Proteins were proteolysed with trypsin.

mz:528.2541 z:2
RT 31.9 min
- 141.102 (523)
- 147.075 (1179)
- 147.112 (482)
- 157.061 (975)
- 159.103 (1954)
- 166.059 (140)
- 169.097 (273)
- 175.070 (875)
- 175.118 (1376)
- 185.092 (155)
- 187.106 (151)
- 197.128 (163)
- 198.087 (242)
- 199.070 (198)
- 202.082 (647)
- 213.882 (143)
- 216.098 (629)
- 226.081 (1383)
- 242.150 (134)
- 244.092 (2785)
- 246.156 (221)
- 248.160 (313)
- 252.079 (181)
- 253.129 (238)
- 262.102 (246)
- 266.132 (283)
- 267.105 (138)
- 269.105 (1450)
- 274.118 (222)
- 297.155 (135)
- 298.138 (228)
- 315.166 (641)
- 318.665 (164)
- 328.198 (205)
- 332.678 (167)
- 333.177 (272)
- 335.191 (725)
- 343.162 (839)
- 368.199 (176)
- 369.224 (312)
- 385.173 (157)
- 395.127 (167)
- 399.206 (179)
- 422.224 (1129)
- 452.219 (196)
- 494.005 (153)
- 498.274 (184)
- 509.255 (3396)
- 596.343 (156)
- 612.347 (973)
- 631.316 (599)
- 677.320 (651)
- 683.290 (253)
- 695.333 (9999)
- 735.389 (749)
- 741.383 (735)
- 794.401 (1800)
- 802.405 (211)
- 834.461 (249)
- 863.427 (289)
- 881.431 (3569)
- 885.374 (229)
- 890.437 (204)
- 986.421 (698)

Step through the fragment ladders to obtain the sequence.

The precursor at m/z 528.2541, charge 2+, has a neutral mass of 1054.494 Da.

y fragments, read from the C-terminus, starting with one water and one proton (19.018):
y1 147.112: +128.094 = K
y2 248.160: +101.048 = T
y3 335.191: +87.031 = S
y4 422.224: +87.033 = S
y5 509.255: +87.031 = S
y6 695.333: +186.078 = W
y7 794.401: +99.068 = V
y8 881.431: +87.030 = S
What remains between the final y ion and the whole peptide (MH+)? 174.07 = a mass that would fit S + S

b fragments, read from the N-terminus, starting with one proton (1.007):
b2 175.070: +174.063 = a gap that may be A + C, or S + S (this step gives no order)
b3 262.102: +87.032 = S

So far the sequence reads <174.063>SVWSSSTK, with masses in place of the unread parts.

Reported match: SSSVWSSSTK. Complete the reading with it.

- SS: calculated 174.064, observed 174.063
The whole peptide comes to 1054.493 Da, against 1054.494 measured.

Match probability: 99%
Labelled peaks:
a2: 147.075
y1: 147.112
b2-H2O: 157.061
int SV-H2O: 169.097
b2: 175.070
int SV: 187.106
b3-H2O: 244.092
y2: 248.160
b3: 262.102
int WS: 274.118
y3: 335.191
b4-H2O: 343.162
y4: 422.224
y5: 509.255
y6-H2O: 677.320
y6: 695.333
y7: 794.401
y8-H2O: 863.427
y8: 881.431